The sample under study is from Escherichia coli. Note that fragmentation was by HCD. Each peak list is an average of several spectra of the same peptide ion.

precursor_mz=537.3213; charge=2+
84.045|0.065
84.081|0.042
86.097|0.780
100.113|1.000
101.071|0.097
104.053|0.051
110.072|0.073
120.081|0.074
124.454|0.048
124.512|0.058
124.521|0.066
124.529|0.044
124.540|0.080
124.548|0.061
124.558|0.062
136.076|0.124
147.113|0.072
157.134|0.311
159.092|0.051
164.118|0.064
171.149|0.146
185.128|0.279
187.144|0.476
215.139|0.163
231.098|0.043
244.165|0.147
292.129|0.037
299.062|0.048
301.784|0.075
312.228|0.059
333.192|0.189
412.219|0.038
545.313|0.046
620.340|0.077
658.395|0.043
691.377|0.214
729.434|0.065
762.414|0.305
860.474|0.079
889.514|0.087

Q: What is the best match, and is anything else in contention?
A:
* LAI(+14.02)AASSLWK: firm

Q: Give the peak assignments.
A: imm(K-NH3) = 84.081; imm(L/I) = 86.097; y(1)+ = 147.113; a(2)+ = 157.134; imm(W) = 159.092; b(2)+ = 185.128; b(3)+ = 312.228; y(2)+ = 333.192; y(5)+ = 620.340; y(6)+ = 691.377; y(7)+ = 762.414; y(8)+ = 889.514

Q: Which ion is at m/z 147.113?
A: That's y(1)+ at m/z 147.113, in other words the last residue (K), charge 1+.

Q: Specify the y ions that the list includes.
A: y1, y2, y5, y6, y7 and y8.